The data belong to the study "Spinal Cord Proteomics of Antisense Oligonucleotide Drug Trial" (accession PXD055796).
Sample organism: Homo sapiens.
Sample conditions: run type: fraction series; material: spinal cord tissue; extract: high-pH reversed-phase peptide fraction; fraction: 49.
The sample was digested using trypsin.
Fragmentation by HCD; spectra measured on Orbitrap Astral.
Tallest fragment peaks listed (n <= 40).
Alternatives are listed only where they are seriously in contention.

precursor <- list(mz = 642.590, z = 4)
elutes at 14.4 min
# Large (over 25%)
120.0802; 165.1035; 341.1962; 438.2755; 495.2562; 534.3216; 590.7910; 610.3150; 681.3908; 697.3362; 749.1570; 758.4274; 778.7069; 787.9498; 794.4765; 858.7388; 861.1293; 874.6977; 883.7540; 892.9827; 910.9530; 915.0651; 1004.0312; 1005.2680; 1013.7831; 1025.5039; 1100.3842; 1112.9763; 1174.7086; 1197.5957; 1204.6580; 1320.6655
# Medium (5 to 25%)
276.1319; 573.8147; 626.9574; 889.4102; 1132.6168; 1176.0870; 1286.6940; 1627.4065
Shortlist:
- [+304.2071]-TQFLMAVFQATSQIQQHER | 90%
Chemical formula: C107[13C]7H180N30[15N]2O33S
Intensity explained: 32%
Cleavages seen: 7 of 18
From protein: Nesprin-1 (SYNE1, Q8NF91)
Residues: 4456-4474
Species: Homo sapiens
Stretches of unproven order: T1-Q2, M5-Q9, A10-T11, S12-I14, Q15-H17, E18-R19
Assigned peaks: immonium F (120.0802) | b2 (534.3216) | y10-NH3²⁺ (590.7910) | b3 (681.3908) | y5 (697.3362) | b4 (794.4765) | y8 (1025.5039) | b17²⁺ (1132.6168) | y10 (1197.5957)